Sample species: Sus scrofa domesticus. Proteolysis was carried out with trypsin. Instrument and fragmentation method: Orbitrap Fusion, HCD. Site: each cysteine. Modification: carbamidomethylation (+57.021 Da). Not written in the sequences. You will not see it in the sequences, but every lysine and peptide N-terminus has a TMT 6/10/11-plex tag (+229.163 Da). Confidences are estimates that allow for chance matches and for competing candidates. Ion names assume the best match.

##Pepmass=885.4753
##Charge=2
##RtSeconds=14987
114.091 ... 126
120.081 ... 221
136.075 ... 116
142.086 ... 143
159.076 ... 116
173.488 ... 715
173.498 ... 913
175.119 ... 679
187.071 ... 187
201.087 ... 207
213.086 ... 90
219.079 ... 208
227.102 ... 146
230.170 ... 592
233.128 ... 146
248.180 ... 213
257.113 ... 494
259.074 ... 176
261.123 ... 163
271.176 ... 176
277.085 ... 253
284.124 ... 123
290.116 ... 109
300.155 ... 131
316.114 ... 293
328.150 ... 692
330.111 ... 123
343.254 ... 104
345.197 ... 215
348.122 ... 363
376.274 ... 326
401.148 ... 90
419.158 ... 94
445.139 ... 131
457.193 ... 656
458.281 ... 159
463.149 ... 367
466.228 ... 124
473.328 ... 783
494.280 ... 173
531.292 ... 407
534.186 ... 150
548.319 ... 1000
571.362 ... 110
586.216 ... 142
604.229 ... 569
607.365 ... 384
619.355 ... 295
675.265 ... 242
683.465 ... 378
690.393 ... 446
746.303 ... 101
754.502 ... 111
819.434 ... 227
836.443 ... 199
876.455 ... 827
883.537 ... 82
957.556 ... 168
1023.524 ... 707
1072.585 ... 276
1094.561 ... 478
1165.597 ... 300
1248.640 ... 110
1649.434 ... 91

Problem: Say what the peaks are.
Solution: Imm-F = 120.08, y1 = 175.12, intact tag = 230.17, y2-NH3 = 271.18, b1 = 345.20, b2 = 458.28, b3 = 571.36, y7 = 836.44

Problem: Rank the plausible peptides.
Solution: DLLFTDACLGFLR
Posterior probability: 0.99

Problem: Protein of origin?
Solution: Inhibitor of carbonic anhydrase (INHCA, Q29545), residues 311 to 323 (other genes whose proteins hold it: 11).